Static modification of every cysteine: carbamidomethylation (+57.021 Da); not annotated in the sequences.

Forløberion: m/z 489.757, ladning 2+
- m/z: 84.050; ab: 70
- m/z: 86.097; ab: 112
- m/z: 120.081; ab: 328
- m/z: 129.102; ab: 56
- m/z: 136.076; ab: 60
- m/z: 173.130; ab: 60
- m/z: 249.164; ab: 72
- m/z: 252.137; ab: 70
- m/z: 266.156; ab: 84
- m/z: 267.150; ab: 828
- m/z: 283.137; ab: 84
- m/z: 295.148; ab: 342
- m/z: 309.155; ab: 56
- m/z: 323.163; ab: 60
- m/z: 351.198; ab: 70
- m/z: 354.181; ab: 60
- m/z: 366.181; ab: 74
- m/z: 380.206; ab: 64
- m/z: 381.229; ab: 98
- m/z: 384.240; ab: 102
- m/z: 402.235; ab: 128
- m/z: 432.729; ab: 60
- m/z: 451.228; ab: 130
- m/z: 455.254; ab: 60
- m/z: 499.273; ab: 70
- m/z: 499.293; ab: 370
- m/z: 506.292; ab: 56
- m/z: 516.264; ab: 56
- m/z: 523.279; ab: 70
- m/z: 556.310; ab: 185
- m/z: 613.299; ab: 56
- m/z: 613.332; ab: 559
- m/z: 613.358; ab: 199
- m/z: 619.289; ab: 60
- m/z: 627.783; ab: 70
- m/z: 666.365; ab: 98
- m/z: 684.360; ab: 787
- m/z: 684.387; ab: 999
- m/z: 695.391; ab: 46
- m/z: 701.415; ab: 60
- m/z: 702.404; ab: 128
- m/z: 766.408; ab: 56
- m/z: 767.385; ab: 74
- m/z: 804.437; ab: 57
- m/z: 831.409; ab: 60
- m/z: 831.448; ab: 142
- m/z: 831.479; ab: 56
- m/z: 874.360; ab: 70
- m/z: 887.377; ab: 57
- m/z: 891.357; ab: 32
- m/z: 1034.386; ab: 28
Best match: FFAGGPPASK
Match confidence: 0.99
Modifications: none | Molecular formula: C47H67N11O12 | Calculated monoisotopic mass: 977.4971 Da | Share of listed intensity explained: 53% | Cleavages seen: 6 of 9 | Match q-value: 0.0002 | Protein: Matrix-remodeling-associated protein 5 (MXRA5, Q9NR99) | Location: 1836-1845 | Measured neutral mass: 977.499 Da
Peak identities:
- m/z: 84.050; ab: 70; annotation: unassigned
- m/z: 86.097; ab: 112; annotation: unassigned
- m/z: 120.081; ab: 328; annotation: imm F
- m/z: 129.102; ab: 56; annotation: y1-H2O
- m/z: 136.076; ab: 60; annotation: unassigned
- m/z: 173.130; ab: 60; annotation: unassigned
- m/z: 249.164; ab: 72; annotation: unassigned
- m/z: 252.137; ab: 70; annotation: internal GPP
- m/z: 266.156; ab: 84; annotation: unassigned
- m/z: 267.150; ab: 828; annotation: a2
- m/z: 283.137; ab: 84; annotation: unassigned
- m/z: 295.148; ab: 342; annotation: b2
- m/z: 309.155; ab: 56; annotation: internal GGPP
- m/z: 323.163; ab: 60; annotation: unassigned
- m/z: 351.198; ab: 70; annotation: unassigned
- m/z: 354.181; ab: 60; annotation: unassigned
- m/z: 366.181; ab: 74; annotation: b3
- m/z: 380.206; ab: 64; annotation: unassigned
- m/z: 381.229; ab: 98; annotation: unassigned
- m/z: 384.240; ab: 102; annotation: unassigned
- m/z: 402.235; ab: 128; annotation: y4
- m/z: 432.729; ab: 60; annotation: unassigned
- m/z: 451.228; ab: 130; annotation: unassigned
- m/z: 455.254; ab: 60; annotation: unassigned
- m/z: 499.273; ab: 70; annotation: unassigned
- m/z: 499.293; ab: 370; annotation: y5
- m/z: 506.292; ab: 56; annotation: unassigned
- m/z: 516.264; ab: 56; annotation: unassigned
- m/z: 523.279; ab: 70; annotation: unassigned
- m/z: 556.310; ab: 185; annotation: y6
- m/z: 613.299; ab: 56; annotation: unassigned
- m/z: 613.332; ab: 559; annotation: y7
- m/z: 613.358; ab: 199; annotation: unassigned
- m/z: 619.289; ab: 60; annotation: unassigned
- m/z: 627.783; ab: 70; annotation: unassigned
- m/z: 666.365; ab: 98; annotation: y8-H2O
- m/z: 684.360; ab: 787; annotation: y8
- m/z: 684.387; ab: 999; annotation: unassigned
- m/z: 695.391; ab: 46; annotation: unassigned
- m/z: 701.415; ab: 60; annotation: unassigned
- m/z: 702.404; ab: 128; annotation: unassigned
- m/z: 766.408; ab: 56; annotation: unassigned
- m/z: 767.385; ab: 74; annotation: unassigned
- m/z: 804.437; ab: 57; annotation: unassigned
- m/z: 831.409; ab: 60; annotation: unassigned
- m/z: 831.448; ab: 142; annotation: y9
- m/z: 831.479; ab: 56; annotation: unassigned
- m/z: 874.360; ab: 70; annotation: unassigned
- m/z: 887.377; ab: 57; annotation: unassigned
- m/z: 891.357; ab: 32; annotation: unassigned
- m/z: 1034.386; ab: 28; annotation: unassigned

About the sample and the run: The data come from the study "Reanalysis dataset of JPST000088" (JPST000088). Taxon: Homo sapiens. Human dermal fibroblast proteome digested, analysed without prefractionation on a two-meter-long monolithic silica C18 capillary column coupled to a TripleTOF 5600; searched with ProteinPilot, X!Tandem and Comet at 1% FDR. Proteins were cut into peptides with trypsin. Note that the instrument was TripleTOF 5600.